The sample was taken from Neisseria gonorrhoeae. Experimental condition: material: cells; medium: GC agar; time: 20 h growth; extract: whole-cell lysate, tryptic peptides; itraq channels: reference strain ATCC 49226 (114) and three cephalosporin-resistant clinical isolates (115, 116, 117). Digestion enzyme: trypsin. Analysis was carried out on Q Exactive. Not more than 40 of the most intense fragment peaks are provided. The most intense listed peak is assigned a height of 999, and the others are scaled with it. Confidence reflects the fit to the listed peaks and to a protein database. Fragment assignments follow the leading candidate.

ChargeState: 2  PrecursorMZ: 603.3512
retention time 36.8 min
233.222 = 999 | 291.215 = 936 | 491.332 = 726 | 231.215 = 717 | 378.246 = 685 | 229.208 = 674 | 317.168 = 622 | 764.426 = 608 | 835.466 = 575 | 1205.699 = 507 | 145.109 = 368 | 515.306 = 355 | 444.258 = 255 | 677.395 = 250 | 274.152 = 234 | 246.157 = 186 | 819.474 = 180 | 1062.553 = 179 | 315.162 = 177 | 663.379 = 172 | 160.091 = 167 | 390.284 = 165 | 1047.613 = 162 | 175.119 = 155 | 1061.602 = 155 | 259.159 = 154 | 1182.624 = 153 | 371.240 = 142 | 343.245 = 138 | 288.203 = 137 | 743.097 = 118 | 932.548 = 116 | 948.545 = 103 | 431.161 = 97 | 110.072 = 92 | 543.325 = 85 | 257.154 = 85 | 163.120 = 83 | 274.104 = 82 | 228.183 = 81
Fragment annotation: y1 at 291.215; y2 at 390.284; y3 at 491.332; y5 at 663.379; y7 at 819.474; y8 at 932.548; b1 at 274.152; b3 at 444.258; b4 at 543.325; a1 at 246.157; prec at 1205.699; internal GN[Deamidated]T at 274.104; cleaved tag at 145.109
Likeliest peptide: [iTRAQ4plex]-ELGVGN[Deamidated]TVK[iTRAQ4plex] (0.98)
PTMs: an iTRAQ 4-plex tag on the N-terminus, deamidation on N6 and an iTRAQ 4-plex tag on K9
Monoisotopic mass: 1204.6907 Da
Precursor error: -2.4 ppm
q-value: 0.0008
Observed mass: 1204.688 Da
Stretches of unproven order: G5-N6